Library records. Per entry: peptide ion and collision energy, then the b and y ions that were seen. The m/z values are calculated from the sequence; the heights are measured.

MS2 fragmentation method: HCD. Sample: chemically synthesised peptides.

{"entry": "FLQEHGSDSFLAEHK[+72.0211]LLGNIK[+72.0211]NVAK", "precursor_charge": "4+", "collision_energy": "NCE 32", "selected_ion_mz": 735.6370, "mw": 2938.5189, "peakList": [[804.46, 999, "y13++"], [631.38, 714, "y5+"], [147.11, 617, "y1+"], [1001.43, 607, "b9+"], [431.26, 477, "y4+"], [956.47, 443, "b16++"], [915.53, 352, "y8+"], [744.46, 328, "y6+"], [261.16, 290, "b2+"], [1148.50, 274, "b10+"], [218.15, 243, "y2+"], [899.92, 216, "b15++"], [216.13, 176, "y4++"], [799.37, 155, "b7+"], [1028.61, 153, "y9+"], [1098.54, 145, "b19++"], [389.22, 133, "b3+"], [458.27, 130, "y8++"], [317.22, 122, "y3+"], [858.50, 109, "y7+"], [931.81, 105, "b24+++"], [518.26, 104, "b4+"], [714.39, 103, "y18+++"], [1155.08, 95, "b20++"], [514.81, 93, "y9++"], [896.52, 83, "y15++"], [1041.52, 79, "b18++"], [799.87, 71, "b14++"], [1114.60, 70, "y19++"], [316.19, 69, "y5++"], [893.80, 65, "y23+++"], [655.32, 62, "b5+"], [908.13, 58, "b23+++"], [1341.81, 55, "y11+"], [1261.58, 55, "b11+"], [560.32, 48, "y14+++"], [400.19, 39, "b7++"], [372.73, 27, "y6++"], [712.34, 27, "b6+"], [808.10, 24, "y21+++"], [1013.01, 23, "b17++"], [1143.11, 22, "y20++"], [1013.57, 17, "y17++"], [159.11, 17, "y3++"], [457.70, 13, "b8++"], [1461.66, 12, "b13+"]]}

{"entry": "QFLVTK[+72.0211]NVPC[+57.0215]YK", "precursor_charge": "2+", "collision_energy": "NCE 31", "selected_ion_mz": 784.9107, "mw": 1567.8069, "peakList": [[276.13, 999, "b2+"], [389.22, 688, "b3+"], [147.11, 493, "y1+"], [310.18, 375, "y2+"], [488.29, 213, "b4+"], [1081.53, 66, "y8+"], [1002.56, 42, "b8+"], [903.49, 23, "b7+"], [452.25, 15, "b7++"], [711.86, 12, "b11++"], [395.23, 11, "b6++"], [1099.61, 9, "b9+"], [390.69, 9, "y6++"]]}

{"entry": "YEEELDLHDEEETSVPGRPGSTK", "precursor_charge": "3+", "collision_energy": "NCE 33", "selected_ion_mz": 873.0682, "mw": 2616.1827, "peakList": [[799.44, 999, "y8+"], [400.22, 222, "y8++"], [293.11, 203, "b2+"], [1086.59, 100, "y11+"], [863.41, 88, "y16++"], [977.46, 70, "y18++"], [985.54, 65, "y10+"], [1163.05, 57, "y21++"], [323.19, 55, "y6++"], [702.39, 43, "y7+"], [422.16, 42, "b3+"], [489.27, 41, "y5+"]]}

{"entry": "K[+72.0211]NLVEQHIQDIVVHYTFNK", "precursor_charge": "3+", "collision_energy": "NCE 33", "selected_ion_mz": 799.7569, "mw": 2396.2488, "peakList": [[315.17, 999, "b2+"], [428.25, 732, "b3+"], [809.39, 465, "y6+"], [672.34, 372, "y5+"], [1363.70, 320, "y11+"], [908.46, 312, "y7+"], [509.27, 284, "y4+"], [261.16, 239, "y2+"], [1007.53, 231, "y8+"], [639.33, 211, "b10++"], [1476.78, 185, "y12+"], [147.11, 181, "y1+"], [1235.64, 180, "y10+"], [408.22, 172, "y3+"], [935.98, 164, "y15++"], [1042.05, 153, "y17++"], [921.48, 147, "b7+"], [807.43, 129, "y13++"], [985.51, 123, "y16++"], [1277.65, 120, "b10+"], [784.42, 107, "b6+"], [405.20, 106, "y6++"], [527.32, 93, "b4+"], [1034.56, 90, "b8+"], [1099.07, 90, "y18++"], [1120.61, 83, "y9+"], [461.24, 79, "b7++"], [1613.84, 57, "y13+"], [1390.73, 55, "b11+"], [682.35, 53, "y11++"], [1588.87, 50, "b13+"], [1162.62, 49, "b9+"], [560.81, 36, "y9++"]]}

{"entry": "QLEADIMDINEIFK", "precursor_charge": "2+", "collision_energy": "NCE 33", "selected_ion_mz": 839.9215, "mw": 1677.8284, "peakList": [[1009.50, 999, "y8+"], [294.18, 801, "y2+"], [1437.69, 777, "y12+"], [242.15, 597, "b2+"], [763.43, 593, "y6+"], [878.46, 579, "y7+"], [650.35, 459, "y5+"], [147.11, 452, "y1+"], [1122.59, 439, "y9+"], [371.19, 430, "b3+"], [1308.65, 422, "y11+"], [1237.61, 417, "y10+"], [407.27, 305, "y3+"], [536.31, 233, "y4+"], [557.26, 113, "b5+"], [916.41, 75, "b8+"], [442.23, 66, "b4+"], [719.35, 39, "y12++"]]}